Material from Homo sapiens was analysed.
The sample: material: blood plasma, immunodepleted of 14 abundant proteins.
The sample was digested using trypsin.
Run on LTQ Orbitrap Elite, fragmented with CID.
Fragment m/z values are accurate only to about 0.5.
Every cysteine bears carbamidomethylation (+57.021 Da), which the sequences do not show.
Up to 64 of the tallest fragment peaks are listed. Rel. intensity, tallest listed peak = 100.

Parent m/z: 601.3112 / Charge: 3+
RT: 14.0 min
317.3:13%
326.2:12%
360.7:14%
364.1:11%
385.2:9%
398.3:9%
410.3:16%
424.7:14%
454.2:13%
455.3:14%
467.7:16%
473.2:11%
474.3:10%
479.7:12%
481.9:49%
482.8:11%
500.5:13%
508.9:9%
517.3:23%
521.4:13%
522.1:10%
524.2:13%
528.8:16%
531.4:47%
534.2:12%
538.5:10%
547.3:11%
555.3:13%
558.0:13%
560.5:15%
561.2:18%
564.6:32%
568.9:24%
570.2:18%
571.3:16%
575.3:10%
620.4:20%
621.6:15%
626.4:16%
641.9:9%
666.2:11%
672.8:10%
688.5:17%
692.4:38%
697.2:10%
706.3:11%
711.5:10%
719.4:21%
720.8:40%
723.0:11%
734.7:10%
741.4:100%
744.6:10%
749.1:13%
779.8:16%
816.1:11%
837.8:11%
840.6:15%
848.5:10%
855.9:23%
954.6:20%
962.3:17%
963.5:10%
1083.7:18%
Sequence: KDGT[Dehydrated]HVVENVDATHIGK
P(correct): 60%
Lower-ranked matches: KD[Dehydrated]GTHVVENVDATHIGK (15%); other (25%)
Observed mass: 1800.912 Da
Peaks accounted for for the first candidate: 317.3 [y3], 454.2 [y4], 555.3 [y5], 626.4 [y6], 741.4 [y7], 840.6 [y8], 954.6 [y9], 1083.7 [y10], 837.8 [y16²⁺], 620.4 [b6], 719.4 [b7], 848.5 [b8], 481.9 [b9²⁺], 531.4 [b10²⁺]